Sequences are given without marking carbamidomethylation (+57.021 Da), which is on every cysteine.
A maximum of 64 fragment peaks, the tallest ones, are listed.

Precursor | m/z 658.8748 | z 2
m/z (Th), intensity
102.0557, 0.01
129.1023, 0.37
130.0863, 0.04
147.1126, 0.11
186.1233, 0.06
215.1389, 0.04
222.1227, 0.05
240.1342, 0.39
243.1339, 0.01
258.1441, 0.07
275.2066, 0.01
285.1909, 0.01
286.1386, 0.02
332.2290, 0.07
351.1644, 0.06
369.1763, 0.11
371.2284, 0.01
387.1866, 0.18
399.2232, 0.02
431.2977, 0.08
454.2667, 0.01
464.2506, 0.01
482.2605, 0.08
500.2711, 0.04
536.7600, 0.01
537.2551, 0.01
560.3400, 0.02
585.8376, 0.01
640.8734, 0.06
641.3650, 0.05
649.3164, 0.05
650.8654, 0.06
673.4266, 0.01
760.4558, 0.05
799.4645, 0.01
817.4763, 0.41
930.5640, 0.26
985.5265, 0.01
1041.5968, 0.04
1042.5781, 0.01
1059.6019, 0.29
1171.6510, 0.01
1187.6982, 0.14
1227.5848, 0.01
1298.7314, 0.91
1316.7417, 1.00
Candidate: EKELGSLEVGKK
Confidence in the match: firm, 99%
Other candidates: none
Molecular formula: C57H101N15O20; Explained intensity: 75%; Cleavages seen: 11 of 11; Stretches of unproven order: none
Fragment assignments: a1 = 102.0557, y1-H2O = 129.1023, y1-NH3 = 130.0863, y1 = 147.1126, internal GK = 186.1233, internal EL-CO = 215.1389, b2-H2O = 240.1342, internal EL = 243.1339, b2 = 258.1441, y2 = 275.2066, internal VGK = 285.1909, internal EVG = 286.1386, y3 = 332.2290, b3-H2O = 369.1763, internal KEL = 371.2284, b3 = 387.1866, internal LEVG = 399.2232, y4 = 431.2977, b4-H2O = 482.2605, b4 = 500.2711, y5 = 560.3400, y11-NH3²⁺ = 585.8376, y6 = 673.4266, y7 = 760.4558, y8-H2O = 799.4645, y8 = 817.4763, y9 = 930.5640, b9 = 985.5265, y10-H2O = 1041.5968, y10-NH3 = 1042.5781, y10 = 1059.6019, y11 = 1187.6982, p = 1316.7417

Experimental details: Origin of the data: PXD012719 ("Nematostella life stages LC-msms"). The sample originates from Nematostella vectensis. Protease: trypsin. Data were collected on Q Exactive. Peaks come from MaxQuant's processed lists, in which most multiply charged fragments are given as 1+.